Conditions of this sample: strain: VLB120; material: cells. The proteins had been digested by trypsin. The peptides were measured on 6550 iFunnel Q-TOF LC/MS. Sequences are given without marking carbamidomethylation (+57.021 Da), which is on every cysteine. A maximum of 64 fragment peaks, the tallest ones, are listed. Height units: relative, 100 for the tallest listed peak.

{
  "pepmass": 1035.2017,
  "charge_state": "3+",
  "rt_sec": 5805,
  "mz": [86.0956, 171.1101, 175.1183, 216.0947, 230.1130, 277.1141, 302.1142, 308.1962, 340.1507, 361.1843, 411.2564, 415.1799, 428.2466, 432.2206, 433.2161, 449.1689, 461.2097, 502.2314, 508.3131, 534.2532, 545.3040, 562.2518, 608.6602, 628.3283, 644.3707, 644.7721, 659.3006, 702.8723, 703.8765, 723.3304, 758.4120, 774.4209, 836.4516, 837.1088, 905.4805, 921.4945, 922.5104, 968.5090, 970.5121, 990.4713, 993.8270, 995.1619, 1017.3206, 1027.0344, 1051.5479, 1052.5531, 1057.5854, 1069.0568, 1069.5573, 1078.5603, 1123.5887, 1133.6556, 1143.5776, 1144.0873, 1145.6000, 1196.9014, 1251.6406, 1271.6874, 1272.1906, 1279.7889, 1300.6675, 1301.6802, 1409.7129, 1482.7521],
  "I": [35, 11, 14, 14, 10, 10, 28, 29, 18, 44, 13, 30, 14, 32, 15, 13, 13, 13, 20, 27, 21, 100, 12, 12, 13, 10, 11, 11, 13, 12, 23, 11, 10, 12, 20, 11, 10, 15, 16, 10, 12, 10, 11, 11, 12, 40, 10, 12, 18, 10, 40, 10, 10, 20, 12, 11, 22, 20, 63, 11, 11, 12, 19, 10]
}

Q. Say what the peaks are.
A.
562.2518: b5
361.1843: y3
1123.5887: y10
1052.5531: y9
86.0956: imm(L/I)
432.2206: y4
415.1799: b4
308.1962: internal PPL
534.2532: a5
758.4120: y7
1251.6406: y11
545.3040: y5
508.3131: internal PPLVT
1271.6874: y24(2+)
905.4805: y8
1409.7129: y13
340.1507: b3-H2O
1069.5573: b10
968.5090: b9
175.1183: y1
428.2466: internal SQIV
644.3707: y6
1051.5479: b10-H2O
659.3006: b6
1482.7521: b14
230.1130: internal TQ

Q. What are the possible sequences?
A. EDLGFPPLVTPTSQIVGTQAFFNVLAGER
Confidence: 0.99
Competing matches: none

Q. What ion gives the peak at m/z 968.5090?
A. The ion b9 gives the peak at m/z 968.5090; it corresponds to the first 9 residues (EDLGFPPLV), charge 1+.

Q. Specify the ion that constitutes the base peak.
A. m/z 562.2518, ion b5, the first 5 residues (EDLGF), charge 1+.